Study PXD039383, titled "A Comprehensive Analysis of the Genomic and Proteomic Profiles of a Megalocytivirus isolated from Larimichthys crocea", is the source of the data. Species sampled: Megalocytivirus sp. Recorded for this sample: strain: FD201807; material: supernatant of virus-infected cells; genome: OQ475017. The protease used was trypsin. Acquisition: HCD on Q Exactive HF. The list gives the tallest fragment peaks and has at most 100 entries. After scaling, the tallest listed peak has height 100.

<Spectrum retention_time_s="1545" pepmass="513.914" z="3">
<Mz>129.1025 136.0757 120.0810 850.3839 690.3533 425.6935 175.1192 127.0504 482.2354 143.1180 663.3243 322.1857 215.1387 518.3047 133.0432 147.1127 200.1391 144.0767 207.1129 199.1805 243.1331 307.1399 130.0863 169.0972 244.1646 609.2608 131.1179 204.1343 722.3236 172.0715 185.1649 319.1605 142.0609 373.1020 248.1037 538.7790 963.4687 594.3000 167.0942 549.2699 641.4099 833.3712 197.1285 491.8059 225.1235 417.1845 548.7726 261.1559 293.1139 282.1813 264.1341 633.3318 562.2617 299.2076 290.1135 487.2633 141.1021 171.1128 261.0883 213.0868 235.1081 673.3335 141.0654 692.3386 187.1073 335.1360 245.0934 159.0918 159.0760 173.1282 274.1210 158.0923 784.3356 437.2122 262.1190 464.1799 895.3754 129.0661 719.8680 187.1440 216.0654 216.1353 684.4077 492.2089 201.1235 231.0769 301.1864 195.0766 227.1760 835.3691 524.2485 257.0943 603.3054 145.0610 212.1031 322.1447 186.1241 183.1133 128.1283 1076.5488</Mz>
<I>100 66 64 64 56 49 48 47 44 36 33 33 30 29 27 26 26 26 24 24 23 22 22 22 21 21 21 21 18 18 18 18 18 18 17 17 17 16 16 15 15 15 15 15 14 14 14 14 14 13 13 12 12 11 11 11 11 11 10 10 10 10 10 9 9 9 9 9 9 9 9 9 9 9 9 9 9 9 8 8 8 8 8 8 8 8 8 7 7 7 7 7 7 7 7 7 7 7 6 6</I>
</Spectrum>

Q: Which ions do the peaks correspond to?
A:
129.1025  y1-H2O
136.0757  imm(Y)
850.3839  b6
690.3533  b5
425.6935  y7++
482.2354  y8++
518.3047  y4
133.0432  imm(C(cam))
147.1127  y1
144.0767  a1
307.1399  a2
130.0863  y1-NH3
172.0715  b1
538.7790  y9++
963.4687  y8
594.3000  y10-H2O++
833.3712  y7-NH3
417.1845  y7-NH3++
633.3318  y5
673.3335  y6-NH3
335.1360  b2
464.1799  b3
603.3054  y10++
1076.5488  y9

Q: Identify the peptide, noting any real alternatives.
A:
* (+57.02)-NYELLC(+57.02)GDNTRK - 0.90

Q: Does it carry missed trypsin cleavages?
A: 1 altogether: after R11.

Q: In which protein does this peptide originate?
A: Serotransferrin (TF, Q29443, Bos taurus), residues 245 to 256.